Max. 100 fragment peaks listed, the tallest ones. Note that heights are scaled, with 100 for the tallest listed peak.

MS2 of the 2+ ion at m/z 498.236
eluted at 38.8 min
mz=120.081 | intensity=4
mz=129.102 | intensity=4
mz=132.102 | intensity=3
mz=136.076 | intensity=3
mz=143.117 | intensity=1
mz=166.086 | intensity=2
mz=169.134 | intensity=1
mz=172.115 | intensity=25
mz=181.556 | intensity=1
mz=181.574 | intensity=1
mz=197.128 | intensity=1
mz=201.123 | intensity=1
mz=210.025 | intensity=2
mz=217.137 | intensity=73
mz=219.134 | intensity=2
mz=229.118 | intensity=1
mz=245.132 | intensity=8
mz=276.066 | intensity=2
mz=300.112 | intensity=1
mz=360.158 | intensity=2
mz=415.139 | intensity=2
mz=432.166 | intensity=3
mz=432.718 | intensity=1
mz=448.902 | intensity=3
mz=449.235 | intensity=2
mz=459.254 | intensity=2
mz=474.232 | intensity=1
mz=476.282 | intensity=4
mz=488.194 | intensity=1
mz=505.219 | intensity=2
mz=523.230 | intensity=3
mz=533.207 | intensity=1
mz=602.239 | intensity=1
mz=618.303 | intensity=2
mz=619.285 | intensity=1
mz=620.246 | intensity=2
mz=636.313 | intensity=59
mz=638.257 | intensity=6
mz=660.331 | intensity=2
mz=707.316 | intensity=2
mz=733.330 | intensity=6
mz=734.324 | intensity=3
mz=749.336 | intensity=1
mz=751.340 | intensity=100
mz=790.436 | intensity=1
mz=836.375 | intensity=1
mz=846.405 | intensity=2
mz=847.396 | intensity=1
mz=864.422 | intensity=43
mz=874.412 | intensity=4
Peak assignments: 751.340 (y6) | 217.137 (a2) | 636.313 (y5) | 864.422 (y7) | 245.132 (b2) | 733.330 (y6-18) | 476.282 (y4) | 432.166 (DC(cam)R internal) | 132.102 (y1) | 846.405 (y7-18) | 505.219 (C(cam)RTS internal) | 618.303 (y5-18) | 219.134 (y2) | 360.158 (b3) | 459.254 (y4-17) | 276.066 (DC(cam) internal) | 201.123 (y2-18) | 619.285 (y5-17) | 847.396 (y7-17) | 229.118 (LD internal) | 432.718 (y7^2)
Sequence: MLDC(cam)RTSL (firm)
Modified residues: carbamidomethylation on C4
Molecular formula: C39H70N12O14S2
Calculated mass: 994.4576 Da
Matched intensity: 79%
Cleavages seen: 6 of 7
Protein: Non-selective voltage-gated ion channel VDAC3 (VDAC3, Q9Y277)
Position in protein: 226-233
Order not shown by the fragments: R5-T6

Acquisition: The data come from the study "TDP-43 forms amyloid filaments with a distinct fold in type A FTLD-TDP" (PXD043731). Species sampled: Homo sapiens. The digest was prepared with chymotrypsin. These are HCD spectra acquired on Orbitrap Eclipse.